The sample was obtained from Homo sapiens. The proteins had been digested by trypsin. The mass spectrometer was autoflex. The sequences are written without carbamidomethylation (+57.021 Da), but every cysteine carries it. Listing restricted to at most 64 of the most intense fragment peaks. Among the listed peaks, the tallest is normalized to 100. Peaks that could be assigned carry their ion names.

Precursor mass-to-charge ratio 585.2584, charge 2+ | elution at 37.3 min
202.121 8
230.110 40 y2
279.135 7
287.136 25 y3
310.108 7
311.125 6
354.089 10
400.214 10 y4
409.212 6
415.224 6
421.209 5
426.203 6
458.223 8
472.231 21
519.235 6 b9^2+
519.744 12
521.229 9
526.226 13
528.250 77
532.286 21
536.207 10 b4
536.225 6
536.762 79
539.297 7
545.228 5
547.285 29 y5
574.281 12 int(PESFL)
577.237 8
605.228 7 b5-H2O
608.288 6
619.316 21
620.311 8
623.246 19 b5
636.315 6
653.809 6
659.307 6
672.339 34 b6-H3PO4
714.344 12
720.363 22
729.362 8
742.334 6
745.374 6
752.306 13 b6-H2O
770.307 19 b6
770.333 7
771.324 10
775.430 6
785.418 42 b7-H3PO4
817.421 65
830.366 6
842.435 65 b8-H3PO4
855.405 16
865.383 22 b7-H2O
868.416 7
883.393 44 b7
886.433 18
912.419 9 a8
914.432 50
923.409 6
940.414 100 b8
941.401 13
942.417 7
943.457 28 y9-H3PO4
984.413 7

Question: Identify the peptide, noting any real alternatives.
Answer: KT(+79.97)PESFLGPN
Reliability: high, 99%

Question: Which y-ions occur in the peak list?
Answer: y2, y3, y4 and y5.

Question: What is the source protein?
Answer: Epsin-1 (EPN1, Q9Y6I3), residues 469 to 478 (other genes whose proteins hold it: 1).